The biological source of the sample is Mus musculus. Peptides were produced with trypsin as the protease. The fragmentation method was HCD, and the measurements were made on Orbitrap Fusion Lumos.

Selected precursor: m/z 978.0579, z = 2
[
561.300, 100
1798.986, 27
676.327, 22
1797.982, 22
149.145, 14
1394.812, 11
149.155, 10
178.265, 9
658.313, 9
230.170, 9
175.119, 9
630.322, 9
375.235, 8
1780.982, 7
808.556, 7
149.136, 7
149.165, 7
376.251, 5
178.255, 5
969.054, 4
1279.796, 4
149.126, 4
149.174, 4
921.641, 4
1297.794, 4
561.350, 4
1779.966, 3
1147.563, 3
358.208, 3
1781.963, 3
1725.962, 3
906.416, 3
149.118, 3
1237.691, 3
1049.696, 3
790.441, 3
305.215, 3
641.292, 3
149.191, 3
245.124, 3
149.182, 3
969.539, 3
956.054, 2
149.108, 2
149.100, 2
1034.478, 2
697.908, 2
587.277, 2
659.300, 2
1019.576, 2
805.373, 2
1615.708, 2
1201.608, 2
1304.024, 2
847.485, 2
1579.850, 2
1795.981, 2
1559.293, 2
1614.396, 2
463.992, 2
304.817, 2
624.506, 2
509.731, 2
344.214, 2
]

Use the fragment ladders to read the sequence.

Precursor (2+) at m/z 978.0579: neutral mass 1954.101 Da.

Reading the y ions from the C-terminus, with water plus a proton (19.018) as the start:
y1 175.119: +156.101 = R
y3 375.235: +200.116 = possibly L/I + S, or T + V (order not shown)
y? 561.300: +186.065 = possibly W, or A + D, or E + G (order not shown)
y? 676.327: +115.027 = possibly D
y? 805.373: +129.046 = E
y? 906.416: +101.043 = T
y? 1034.478: +128.062 = Q
y? 1147.563: +113.085 = L/I
y? 1579.850: +432.287 = K(+304.21)
From the last y ion to the intact peptide (MH+): 375.26 = A with the terminal +304.21

The b series goes from the N-terminus, and its starting value is a proton (1.007):
b1 376.251: +375.244 = A with the terminal +304.21
b2 808.556: +432.305 = K(+304.21)
b3 921.641: +113.085 = L/I
b4 1049.696: +128.055 = Q
b6 1279.796: +230.100 = possibly E + T, or M + V (order not shown)
b7 1394.812: +115.016 = possibly D
b? 1780.982: +386.170 = an unread stretch
Step from the last b ion to MH+ less water: 156.12 = R

Combined: [TMTpro]-AK[TMTpro]LQTE<gap 115.016><gap 186.065><gap 200.116>R. These steps give only the mass of each gap. L is written for L/I.

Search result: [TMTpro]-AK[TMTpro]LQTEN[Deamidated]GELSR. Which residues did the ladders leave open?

115.016 = N[Deamidated] (calculated 115.027)
186.065 = GE (calculated 186.064)
200.116 = LS (calculated 200.116)
Total: 1954.098 Da calculated, 1954.101 Da from the precursor.

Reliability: 99%
Peaks accounted for: y1 = 175.119, y2-NH3 = 245.124, tag ion = 305.215, y3-NH3 = 358.208, y3 = 375.235, b1 = 376.251, y5 = 561.300, y6-H2O = 658.313, y6-NH3 = 659.300, y6 = 676.327, b7++ = 697.908, y11++ = 790.441, y7 = 805.373, b2 = 808.556, b10++ = 847.485, y8 = 906.416, b3 = 921.641, prec-H2O++ = 969.054, prec-NH3++ = 969.539, y9 = 1034.478, b4 = 1049.696, y10 = 1147.563, b6 = 1279.796, b7 = 1394.812, y11 = 1579.850, b11 = 1780.982